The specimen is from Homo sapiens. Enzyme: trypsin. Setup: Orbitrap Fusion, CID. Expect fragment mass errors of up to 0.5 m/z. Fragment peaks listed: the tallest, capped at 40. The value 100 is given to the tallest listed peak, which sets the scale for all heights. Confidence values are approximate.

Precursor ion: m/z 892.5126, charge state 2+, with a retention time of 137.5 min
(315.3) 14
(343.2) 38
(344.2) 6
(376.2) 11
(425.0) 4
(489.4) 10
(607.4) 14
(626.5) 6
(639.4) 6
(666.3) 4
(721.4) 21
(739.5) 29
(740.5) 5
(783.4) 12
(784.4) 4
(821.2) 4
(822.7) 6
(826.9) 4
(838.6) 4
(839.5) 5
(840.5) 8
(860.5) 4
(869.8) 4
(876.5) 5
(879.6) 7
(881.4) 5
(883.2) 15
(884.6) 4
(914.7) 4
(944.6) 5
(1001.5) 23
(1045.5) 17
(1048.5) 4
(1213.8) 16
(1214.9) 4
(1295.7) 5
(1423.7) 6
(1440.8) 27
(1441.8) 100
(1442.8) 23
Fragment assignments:
315.3  a1
343.2  b1
376.2  y1
489.4  y2
607.4  y8++
626.5  y3
721.4  y10++ or y4-H2O
739.5  y4
740.5  y4 13C
783.4  b5
784.4  b5 13C
883.2  precursor-H2O++
1001.5  y6
1045.5  b7
1213.8  y8
1214.9  y8 13C
1295.7  b9
1423.7  y10-H2O
1441.8  y10
1442.8  y10 13C
Putative peptide: [TMT6plex]-IPMPDFDLHLK[TMT6plex] (0.99)
Elemental formula: C78[13C]8H136N16[15N]2O20S | Calculated mass: 1783.0108 Da | Cleavages seen: 7 of 10 | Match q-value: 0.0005 | Protein: Neuroblast differentiation-associated protein AHNAK (AHNAK, Q09666) | Location: 2963-2973